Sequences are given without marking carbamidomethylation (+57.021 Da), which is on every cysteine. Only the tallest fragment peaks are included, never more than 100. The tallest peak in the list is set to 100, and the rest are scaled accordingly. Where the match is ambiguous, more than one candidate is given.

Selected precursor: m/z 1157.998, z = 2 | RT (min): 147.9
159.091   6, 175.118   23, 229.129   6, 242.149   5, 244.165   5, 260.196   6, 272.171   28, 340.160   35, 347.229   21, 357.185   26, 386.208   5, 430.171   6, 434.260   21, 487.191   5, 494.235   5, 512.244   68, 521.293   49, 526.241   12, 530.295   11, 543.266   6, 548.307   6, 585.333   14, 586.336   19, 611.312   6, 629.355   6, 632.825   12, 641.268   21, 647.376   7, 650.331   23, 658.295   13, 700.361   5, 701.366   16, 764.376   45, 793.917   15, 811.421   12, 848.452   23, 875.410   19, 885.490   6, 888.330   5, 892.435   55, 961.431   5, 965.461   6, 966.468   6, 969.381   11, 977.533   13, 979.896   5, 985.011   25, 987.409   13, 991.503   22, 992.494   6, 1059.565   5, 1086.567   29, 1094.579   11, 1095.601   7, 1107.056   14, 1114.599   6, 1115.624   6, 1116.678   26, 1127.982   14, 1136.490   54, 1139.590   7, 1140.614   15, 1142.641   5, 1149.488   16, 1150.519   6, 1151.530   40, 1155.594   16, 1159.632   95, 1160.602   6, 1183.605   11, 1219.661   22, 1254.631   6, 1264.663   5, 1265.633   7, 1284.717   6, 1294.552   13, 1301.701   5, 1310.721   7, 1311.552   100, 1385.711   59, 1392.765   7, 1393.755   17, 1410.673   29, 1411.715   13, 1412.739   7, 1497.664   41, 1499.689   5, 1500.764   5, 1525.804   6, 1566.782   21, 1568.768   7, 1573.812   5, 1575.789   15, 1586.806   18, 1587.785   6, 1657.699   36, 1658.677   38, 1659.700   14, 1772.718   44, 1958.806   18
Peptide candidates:
- [+43.0058]-KGQWDCSVCCVQNESSSLK (0.99)
Formula: C92H147N29O35S3; Matched intensity: 41%; Protein: E3 SUMO-protein ligase RanBP2 (RANBP2, P49792); Protein positions: 1782-1800; Taxon: Homo sapiens; Neutral mass: 2313.981 Da
Peak assignments: 1311.552 -> y11, 892.435 -> y8, 521.293 -> y5, 764.376 -> y7, 1772.718 -> y15, 1497.664 -> y13, 1151.530 -> y10, 1657.699 -> y14, 340.160 -> b3-NH3, 357.185 -> b3, 650.331 -> y6, 991.503 -> y9, 641.268 -> b5-NH3, 347.229 -> y3, 434.260 -> y4, 875.410 -> y8-NH3, 1958.806 -> y16, 1149.488 -> p-NH3++, 658.295 -> b5, 987.409 -> b8-NH3, 1294.552 -> y11-NH3, 526.241 -> b4-NH3, 229.129 -> b2, 159.091 -> immonium W, 260.196 -> y2, 543.266 -> b4, 430.171 -> int(QWD), 888.330 -> b7-NH3, 979.896 -> y16++, 487.191 -> int(GQWD)

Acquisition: The sample analysed here came from Homo sapiens. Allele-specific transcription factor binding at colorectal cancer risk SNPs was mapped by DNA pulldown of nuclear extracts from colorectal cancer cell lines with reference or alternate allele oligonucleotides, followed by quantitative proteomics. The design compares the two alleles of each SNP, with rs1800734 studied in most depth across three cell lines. Recorded for this sample: strain: LoVo. Enzymatic digestion was performed using trypsin. Peptides were fragmented with HCD.